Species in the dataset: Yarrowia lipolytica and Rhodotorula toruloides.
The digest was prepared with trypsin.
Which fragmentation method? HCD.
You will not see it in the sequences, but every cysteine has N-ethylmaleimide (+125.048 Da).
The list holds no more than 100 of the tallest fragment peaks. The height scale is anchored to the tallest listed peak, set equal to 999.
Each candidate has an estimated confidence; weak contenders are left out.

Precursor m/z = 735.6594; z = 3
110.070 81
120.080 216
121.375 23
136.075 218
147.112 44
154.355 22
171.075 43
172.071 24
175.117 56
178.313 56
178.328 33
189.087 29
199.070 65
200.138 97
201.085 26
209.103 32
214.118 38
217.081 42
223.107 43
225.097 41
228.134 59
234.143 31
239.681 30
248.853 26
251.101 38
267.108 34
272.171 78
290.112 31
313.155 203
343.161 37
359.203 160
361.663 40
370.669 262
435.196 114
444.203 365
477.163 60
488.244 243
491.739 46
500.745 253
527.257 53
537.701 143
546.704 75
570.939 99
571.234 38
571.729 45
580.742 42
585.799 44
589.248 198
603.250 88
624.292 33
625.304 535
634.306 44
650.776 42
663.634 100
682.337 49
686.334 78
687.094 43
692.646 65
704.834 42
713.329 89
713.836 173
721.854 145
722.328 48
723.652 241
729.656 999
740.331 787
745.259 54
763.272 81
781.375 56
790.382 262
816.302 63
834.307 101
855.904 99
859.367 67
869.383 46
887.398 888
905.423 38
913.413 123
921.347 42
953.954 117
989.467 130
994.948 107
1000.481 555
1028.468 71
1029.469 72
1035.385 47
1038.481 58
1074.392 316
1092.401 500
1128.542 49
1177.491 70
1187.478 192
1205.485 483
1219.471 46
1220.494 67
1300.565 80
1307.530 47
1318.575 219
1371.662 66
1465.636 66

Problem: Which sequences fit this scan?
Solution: ESYDMHASNGILFN[+0.9840]HESPR
Posterior probability: 0.99

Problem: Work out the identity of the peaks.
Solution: 175.117 -> y1, 272.171 -> y2, 359.203 -> y3, 488.244 -> y4, 625.304 -> y5, 313.155 -> y5++, 740.331 -> y6, 370.669 -> y6++, 887.398 -> y7, 444.203 -> y7++, 1000.481 -> y8, 500.745 -> y8++, 585.799 -> y10++, 1371.662 -> y12, 686.334 -> y12++, 721.854 -> y13++, 790.382 -> y14++, 855.904 -> y15++, 913.413 -> y16++, 994.948 -> y17++, 663.634 -> y17+++, 692.646 -> y18+++, 217.081 -> b2, 763.272 -> b6, 834.307 -> b7, 921.347 -> b8, 1035.385 -> b9, 1092.401 -> b10, 546.704 -> b10++, 1205.485 -> b11, 603.250 -> b11++, 1318.575 -> b12, 1465.636 -> b13, 859.367 -> b15++, 361.663 -> y6-H2O++, 869.383 -> y7-H2O, 435.196 -> y7-H2O++, 491.739 -> y8-H2O++, 634.306 -> y11-NH3++, 781.375 -> y14-H2O++, 199.070 -> b2-H2O, 477.163 -> b4-H2O, 745.259 -> b6-H2O, 816.302 -> b7-H2O, 1074.392 -> b10-H2O, 537.701 -> b10-H2O++, 1187.478 -> b11-H2O, 1300.565 -> b12-H2O, 189.087 -> a2, 1177.491 -> a11, 729.656 -> parent-H2O+++, 172.071 -> NG internal, 209.103 -> HA internal, 223.107 -> SY-CO internal, 251.101 -> SY internal, 267.108 -> HE internal, 110.070 -> imm H, 120.080 -> imm F, 136.075 -> imm Y